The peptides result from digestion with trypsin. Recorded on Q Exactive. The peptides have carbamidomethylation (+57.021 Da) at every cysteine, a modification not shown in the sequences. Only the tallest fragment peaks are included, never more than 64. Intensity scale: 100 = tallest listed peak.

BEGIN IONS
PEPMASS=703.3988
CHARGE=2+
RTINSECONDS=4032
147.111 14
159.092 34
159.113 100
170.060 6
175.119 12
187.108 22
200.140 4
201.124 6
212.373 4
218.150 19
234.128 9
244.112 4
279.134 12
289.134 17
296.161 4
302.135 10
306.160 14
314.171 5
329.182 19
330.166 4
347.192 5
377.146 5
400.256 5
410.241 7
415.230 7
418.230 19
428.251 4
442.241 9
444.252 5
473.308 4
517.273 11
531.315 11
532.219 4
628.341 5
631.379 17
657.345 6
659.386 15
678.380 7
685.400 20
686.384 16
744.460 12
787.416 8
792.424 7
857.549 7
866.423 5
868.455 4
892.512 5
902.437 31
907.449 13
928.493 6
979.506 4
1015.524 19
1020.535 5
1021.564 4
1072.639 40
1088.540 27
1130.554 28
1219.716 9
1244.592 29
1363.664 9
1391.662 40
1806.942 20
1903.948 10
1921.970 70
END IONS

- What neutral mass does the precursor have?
  1404.783 Da = 2 × (m/z − 1.00728).

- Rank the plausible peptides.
  WFGGTLLGTGGLVK
Assignment confidence: very strong, 99%

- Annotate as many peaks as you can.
  147.111 (y1), 473.308 (y5), 631.379 (y7), 744.460 (y8), 857.549 (y9), 1072.639 (y12), 1219.716 (y13), 306.160 (a2), 159.092 (immonium W)
Likely also present: SVDAVRPFTDIDNFIAEAK, 3+, precursor 703.36. Ions: 187.108 (b2), 218.150 (y2), 302.135 (b3), 347.192 (y3), 418.230 (y4), 531.315 (y5), 628.341 (b6), 678.380 (y6), 792.424 (y7), 907.449 (y8), 1020.535 (y9), 1088.540 (b10), 1806.942 (y16), 1921.970 (y17)